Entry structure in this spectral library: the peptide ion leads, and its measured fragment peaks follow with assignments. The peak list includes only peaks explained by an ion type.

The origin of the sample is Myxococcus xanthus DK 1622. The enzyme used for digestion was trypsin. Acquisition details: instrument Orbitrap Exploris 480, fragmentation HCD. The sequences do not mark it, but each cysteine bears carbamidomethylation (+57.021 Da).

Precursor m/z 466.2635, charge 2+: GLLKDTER
252.109 25% y4-NH3++
286.150 9% y2-H2O+
324.668 25% y5++
357.213 8% LKD internal
381.211 50% y6++
405.212 30% y3+
437.755 11% y7++
457.254 61% precursor-H2O++
520.240 78% y4+
630.312 7% y5-H2O+
648.332 100% y5+
761.413 54% y6+
ID confidence: 0.95

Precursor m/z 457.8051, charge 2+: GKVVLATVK
257.197 5% a3+
267.181 20% b3-H2O+
268.168 8% b3-NH3+
285.193 36% b3+
347.229 13% y3+
367.234 8% b4-NH3+
384.262 8% b4+
418.268 18% y4+
429.295 6% y8++
531.354 31% y5+
630.419 80% y6+
711.479 6% y7-H2O+
729.487 100% y7+
ID confidence: 0.99

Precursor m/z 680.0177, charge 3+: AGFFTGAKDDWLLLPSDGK
252.128 4% y5++
276.134 12% b3+
308.669 4% y6++
319.162 5% y3+
406.195 6% y4+
485.236 10% y5-H2O+
503.247 100% y5+
598.324 4% y6-H2O+
598.774 5% b11++
616.336 30% y6+
674.348 12% precursor-NH3+++
729.415 34% y7+
757.908 3% y14++
808.433 6% y15++
881.963 8% y16++
1010.460 10% b10+
1196.538 18% b11+
1309.611 11% b12+
ID confidence: 0.90

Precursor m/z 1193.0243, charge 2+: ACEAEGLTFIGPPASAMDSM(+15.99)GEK
290.082 2% CE internal
333.178 3% y3+
361.118 8% b3+
432.155 5% b4+
490.162 3% CEAE internal
561.199 4% b5+
567.245 5% y5+
618.219 5% b6+
682.266 3% y6+
703.308 5% a7+
713.297 2% b7-H2O+
731.302 12% b7+
813.305 4% y7+
814.339 12% b8-H2O+
832.350 8% b8+
961.404 18% b9-H2O+
971.381 7% y9+
979.412 12% b9+
1074.487 9% b10-H2O+
1092.502 11% b10+
1131.515 5% b11-H2O+
1139.466 4% y11+
1149.516 6% b11+
1172.523 12% y12-CH4SO+
1184.499 4% precursor-NH3++
1218.511 4% y12-H2O+
1229.545 24% y13-CH4SO+
1236.524 52% y12+
1275.547 3% y13-H2O+
1293.543 100% y13+
1342.622 5% y14-CH4SO+
1406.626 28% y14+
1553.702 20% y15+
1590.748 8% y16-CH4SO+
1654.745 21% y16+
1824.858 10% y18+
ID confidence: 0.99

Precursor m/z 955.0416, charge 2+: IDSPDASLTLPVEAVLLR
284.124 7% PDA internal
288.204 4% y2+
300.119 4% DSP internal
371.156 9% SPDA internal
395.190 3% b4-H2O+
401.288 5% y3+
484.241 3% PDASL internal
571.390 4% y5+
581.258 3% b6-H2O+
599.271 7% b6+
668.293 5% b7-H2O+
686.306 5% b7+
781.380 4% b8-H2O+
788.462 4% y15-H2O++
797.463 17% y15++
831.972 3% y16-H2O++
840.971 3% y16++
841.473 4% y16++ M+1
882.421 10% b9-H2O+
896.555 100% y8+
900.430 6% b9+
946.529 3% precursor-NH3++
995.511 5% b10-H2O+
1009.643 34% y9+
1013.531 6% b10+
1110.687 57% y10+
1223.775 24% y11+
1310.798 31% y12+
1381.832 8% y13+
1496.865 4% y14+
1593.918 4% y15+
ID confidence: 0.90

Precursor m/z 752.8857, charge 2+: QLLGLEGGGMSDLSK
284.196 5% LLG internal
300.153 7% GLE internal
337.224 8% b3-H2O+
338.207 23% b3-NH3+
347.229 10% y3+
355.234 30% b3+
357.176 6% GLEG internal
394.244 6% b4-H2O+
395.229 42% b4-NH3+
412.258 13% b4+
413.240 6% LGLE internal
462.254 4% y4+
508.313 10% b5-NH3+
549.289 10% y5+
632.316 8% y13++
637.350 4% b6-NH3+
680.335 4% y6+
737.346 11% y7+
743.880 100% precursor-H2O++
794.373 18% y8+
851.392 85% y9+
938.474 3% b10-H2O+
962.430 19% y10-H2O+
980.436 77% y10+
1093.521 21% y11+
1132.534 5% y12-H2O+
1140.529 9% b12-H2O+
1150.542 81% y12+
1263.625 65% y13+
1376.708 3% y14+
ID confidence: 0.99